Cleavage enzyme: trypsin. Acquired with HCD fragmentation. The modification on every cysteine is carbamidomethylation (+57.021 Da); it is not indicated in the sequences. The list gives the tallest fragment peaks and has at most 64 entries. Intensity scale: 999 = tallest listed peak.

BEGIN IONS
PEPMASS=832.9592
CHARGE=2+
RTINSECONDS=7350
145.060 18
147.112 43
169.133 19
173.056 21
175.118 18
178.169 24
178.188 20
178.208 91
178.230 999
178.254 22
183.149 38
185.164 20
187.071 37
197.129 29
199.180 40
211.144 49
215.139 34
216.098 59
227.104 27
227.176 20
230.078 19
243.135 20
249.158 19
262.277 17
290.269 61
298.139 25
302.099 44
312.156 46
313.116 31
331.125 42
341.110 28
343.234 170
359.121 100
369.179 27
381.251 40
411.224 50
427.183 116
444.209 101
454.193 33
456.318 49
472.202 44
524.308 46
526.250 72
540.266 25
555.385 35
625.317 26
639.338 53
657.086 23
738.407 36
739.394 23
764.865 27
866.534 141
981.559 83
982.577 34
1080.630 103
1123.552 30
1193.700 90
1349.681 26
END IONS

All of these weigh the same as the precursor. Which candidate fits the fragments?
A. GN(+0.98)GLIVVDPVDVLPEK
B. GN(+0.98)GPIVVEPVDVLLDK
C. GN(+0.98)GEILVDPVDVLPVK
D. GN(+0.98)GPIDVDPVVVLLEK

C, which is GN(+0.98)GEILVDPVDVLPVK. Matched b and y ions: 3 for A, 3 for B, 12 for C and 3 for D.

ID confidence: 0.98
Fragment ions:
145.060: a(2)
147.112: y(1)
173.056: b(2)
230.078: b(3)
302.099: int N(+0.98)GE
312.156: int VDP
331.125: a(4)
341.110: b(4)-H2O
343.234: y(3)
359.121: b(4)
411.224: int VDPV
427.183: int DPVD
444.209: a(5)
454.193: b(5)-H2O
456.318: y(4)
472.202: b(5)
524.308: int PVDVL
555.385: y(5)
866.534: y(8)
981.559: y(9)
1080.630: y(10)
1193.700: y(11)